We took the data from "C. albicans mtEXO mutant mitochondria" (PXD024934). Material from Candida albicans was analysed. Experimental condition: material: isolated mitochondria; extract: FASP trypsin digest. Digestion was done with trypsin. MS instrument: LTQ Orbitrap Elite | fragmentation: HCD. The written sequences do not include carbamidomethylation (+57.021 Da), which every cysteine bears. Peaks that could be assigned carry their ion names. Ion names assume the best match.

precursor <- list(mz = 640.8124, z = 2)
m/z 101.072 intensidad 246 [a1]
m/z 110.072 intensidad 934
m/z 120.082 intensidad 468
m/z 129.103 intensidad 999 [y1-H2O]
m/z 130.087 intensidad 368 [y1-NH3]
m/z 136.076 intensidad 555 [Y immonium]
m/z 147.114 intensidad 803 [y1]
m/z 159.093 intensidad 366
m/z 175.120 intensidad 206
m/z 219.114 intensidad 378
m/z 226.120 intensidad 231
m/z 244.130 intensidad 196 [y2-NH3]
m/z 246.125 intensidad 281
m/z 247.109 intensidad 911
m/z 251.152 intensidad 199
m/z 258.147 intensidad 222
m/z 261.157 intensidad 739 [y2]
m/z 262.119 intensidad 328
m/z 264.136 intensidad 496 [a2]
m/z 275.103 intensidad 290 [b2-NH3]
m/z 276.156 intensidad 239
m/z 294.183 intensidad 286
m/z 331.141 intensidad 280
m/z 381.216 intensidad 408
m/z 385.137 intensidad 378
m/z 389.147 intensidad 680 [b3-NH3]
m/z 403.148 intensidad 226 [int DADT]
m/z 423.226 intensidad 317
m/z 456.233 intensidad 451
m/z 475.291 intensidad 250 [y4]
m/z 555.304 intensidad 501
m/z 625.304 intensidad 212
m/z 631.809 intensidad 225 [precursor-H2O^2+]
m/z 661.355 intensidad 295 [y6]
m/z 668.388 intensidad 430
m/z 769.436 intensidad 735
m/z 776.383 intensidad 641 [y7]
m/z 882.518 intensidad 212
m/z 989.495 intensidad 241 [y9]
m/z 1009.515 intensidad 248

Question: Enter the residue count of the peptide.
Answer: Residue count: 11.

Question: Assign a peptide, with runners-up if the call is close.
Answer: QYNVDADTINK
Assignment confidence: very high, 99%
Close rivals: none

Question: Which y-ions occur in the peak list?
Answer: y1, y2, y4, y6, y7 and y9.